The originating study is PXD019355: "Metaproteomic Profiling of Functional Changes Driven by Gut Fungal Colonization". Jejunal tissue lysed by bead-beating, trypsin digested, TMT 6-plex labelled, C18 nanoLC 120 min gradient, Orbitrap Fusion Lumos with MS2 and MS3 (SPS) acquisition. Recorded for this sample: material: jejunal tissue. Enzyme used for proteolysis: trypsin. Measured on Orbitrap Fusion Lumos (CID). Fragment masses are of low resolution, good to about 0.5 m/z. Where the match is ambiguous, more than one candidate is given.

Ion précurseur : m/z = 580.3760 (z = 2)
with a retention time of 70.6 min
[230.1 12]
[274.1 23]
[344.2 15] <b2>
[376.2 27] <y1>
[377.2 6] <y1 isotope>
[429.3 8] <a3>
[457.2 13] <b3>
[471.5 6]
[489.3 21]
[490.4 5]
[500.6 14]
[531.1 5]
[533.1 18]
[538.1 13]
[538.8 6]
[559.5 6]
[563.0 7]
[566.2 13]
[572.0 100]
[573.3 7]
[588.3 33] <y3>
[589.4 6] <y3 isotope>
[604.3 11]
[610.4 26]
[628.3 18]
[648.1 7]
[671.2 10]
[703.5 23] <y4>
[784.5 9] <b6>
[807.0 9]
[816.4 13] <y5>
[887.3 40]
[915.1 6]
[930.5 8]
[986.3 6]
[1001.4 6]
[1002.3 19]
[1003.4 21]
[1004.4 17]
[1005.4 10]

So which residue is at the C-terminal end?
Lysine (K)

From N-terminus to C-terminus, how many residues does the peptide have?
7 residues.

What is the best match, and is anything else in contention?
[TMT6plex]-GGLDIVK[TMT6plex] [highly likely, 85%]

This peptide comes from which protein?
Glutaredoxin-3 (Glrx3, Q9CQM9), residues 315 to 321.